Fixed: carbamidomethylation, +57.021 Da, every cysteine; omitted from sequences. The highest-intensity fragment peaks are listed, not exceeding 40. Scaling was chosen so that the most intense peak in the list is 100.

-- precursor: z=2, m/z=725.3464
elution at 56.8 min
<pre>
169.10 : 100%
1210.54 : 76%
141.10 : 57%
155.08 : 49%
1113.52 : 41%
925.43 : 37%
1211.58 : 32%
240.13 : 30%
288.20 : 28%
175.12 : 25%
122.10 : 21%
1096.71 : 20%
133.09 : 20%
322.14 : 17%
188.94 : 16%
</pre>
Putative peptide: APAPGMTMFEEIR
Confidence in the match: confident
Modifications: none; Elemental formula: C63H100N16O19S2; Precursor mass error: -0.7 ppm; Backbone bonds with an ion: 6 of 12; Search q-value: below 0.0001; Measured neutral mass: 1448.678 Da
Peak identities: y1 at 175.12; y2 at 288.20; y7 at 925.43; y9 at 1113.52; y10 at 1210.54; b2 at 169.10; b3 at 240.13; a2 at 141.10; internal-PG at 155.08

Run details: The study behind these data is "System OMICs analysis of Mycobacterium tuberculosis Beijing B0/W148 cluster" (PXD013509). Organism of origin: Mycobacterium tuberculosis. Sample conditions: material: cells; medium: Middlebrook 7H9 with OADC; extract: whole-cell lysate, in-gel trypsin digest. Cleaved with trypsin. Measurements were performed with Q Exactive as the instrument.